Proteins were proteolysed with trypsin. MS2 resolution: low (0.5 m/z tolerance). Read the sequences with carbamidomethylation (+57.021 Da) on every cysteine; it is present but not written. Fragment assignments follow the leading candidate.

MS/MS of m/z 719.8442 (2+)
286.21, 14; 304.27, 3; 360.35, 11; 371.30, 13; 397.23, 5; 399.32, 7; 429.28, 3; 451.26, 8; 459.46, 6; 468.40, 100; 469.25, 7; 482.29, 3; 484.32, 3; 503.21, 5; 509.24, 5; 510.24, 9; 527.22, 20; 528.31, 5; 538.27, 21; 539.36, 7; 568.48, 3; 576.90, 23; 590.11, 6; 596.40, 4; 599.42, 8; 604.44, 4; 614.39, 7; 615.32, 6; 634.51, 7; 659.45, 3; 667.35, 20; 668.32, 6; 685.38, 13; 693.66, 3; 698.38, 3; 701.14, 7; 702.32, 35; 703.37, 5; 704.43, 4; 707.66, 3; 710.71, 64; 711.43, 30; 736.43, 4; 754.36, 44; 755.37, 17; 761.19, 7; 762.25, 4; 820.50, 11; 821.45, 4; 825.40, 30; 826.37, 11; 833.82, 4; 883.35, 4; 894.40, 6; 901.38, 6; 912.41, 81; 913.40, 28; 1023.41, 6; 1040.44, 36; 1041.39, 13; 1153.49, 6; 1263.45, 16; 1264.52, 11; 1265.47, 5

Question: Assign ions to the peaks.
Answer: 286.21 b3, 304.27 y2, 371.30 a4, 399.32 b4, 451.26 y3, 509.24 b5-H2O, 510.24 b5-NH3, 527.22 b5, 528.31 b5 isotope, 538.27 y4, 539.36 y4 isotope, 596.40 b6-H2O, 614.39 b6, 667.35 y5, 685.38 b7, 710.71 precursor-H2O++, 736.43 y6-H2O, 754.36 y6, 825.40 y7, 826.37 y7 isotope, 883.35 b9-H2O, 894.40 y8-H2O, 901.38 b9, 912.41 y8, 913.40 y8 isotope, 1023.41 y9-NH3, 1040.44 y9, 1041.39 y9 isotope, 1153.49 y10

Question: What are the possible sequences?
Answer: {"LGDLQSASESFER": 0.99}

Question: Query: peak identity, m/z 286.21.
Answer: The peak at m/z 286.21 is assigned to b3, which represents the first 3 residues (LGD), charge 1+.

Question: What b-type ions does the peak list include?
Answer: b3, b4, b5, b6, b7 and b9.

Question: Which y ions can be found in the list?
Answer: y2, y3, y4, y5, y6, y7, y8, y9 and y10.